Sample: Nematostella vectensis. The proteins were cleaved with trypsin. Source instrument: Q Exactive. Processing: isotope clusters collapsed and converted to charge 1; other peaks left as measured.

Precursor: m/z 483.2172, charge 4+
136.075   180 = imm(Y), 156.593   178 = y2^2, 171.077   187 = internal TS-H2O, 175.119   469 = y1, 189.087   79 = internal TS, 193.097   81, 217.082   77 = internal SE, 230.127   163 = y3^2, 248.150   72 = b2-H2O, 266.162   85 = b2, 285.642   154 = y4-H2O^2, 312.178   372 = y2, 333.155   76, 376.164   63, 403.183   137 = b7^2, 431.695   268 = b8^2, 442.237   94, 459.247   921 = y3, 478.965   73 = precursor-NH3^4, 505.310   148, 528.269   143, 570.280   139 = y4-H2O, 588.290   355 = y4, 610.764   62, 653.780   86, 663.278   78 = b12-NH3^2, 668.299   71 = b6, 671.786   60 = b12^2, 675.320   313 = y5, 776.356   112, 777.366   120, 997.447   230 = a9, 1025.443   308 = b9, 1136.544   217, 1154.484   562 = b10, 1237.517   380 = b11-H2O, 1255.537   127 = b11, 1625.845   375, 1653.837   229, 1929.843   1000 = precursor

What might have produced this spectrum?
HKSEGEHGYETSEFHR (high)